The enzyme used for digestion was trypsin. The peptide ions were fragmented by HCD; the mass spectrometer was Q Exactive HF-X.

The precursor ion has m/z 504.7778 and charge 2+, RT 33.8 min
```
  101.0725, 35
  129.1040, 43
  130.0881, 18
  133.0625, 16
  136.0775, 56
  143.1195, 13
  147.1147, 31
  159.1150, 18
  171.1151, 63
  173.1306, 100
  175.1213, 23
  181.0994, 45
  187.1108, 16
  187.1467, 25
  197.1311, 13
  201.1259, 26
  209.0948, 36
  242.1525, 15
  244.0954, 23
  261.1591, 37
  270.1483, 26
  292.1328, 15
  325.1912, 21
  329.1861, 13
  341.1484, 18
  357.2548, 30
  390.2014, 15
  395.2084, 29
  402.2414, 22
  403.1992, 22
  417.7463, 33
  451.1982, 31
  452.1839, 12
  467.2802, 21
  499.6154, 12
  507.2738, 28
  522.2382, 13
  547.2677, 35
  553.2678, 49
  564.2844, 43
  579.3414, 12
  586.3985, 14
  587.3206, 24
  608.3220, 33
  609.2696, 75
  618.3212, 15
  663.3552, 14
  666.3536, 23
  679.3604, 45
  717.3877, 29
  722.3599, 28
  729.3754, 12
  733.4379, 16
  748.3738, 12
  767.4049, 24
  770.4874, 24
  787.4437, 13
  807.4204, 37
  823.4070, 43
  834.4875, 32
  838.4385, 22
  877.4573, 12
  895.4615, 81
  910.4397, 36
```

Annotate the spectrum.
m/z 147.1147: y1
m/z 261.1591: y2
m/z 390.2014: y3
m/z 553.2678: y4
m/z 666.3536: y5
m/z 767.4049: y6
m/z 838.4385: y7
m/z 895.4615: y8
m/z 171.1151: b2
m/z 242.1525: b3
m/z 129.1040: y1-H2O
m/z 130.0881: y1-NH3
m/z 877.4573: y8-H2O
m/z 325.1912: b4-H2O
m/z 143.1195: a2
m/z 136.0775: immonium Y

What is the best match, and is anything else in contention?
{"IGATIYENK": "confident"}
Apparently also in the isolation window: SIQATGGFAR (2+, m/z 504.27): y1 175.1213, b2 201.1259, b3 329.1861, y5 507.2738, y6 608.3220, y7 679.3604, y8 807.4204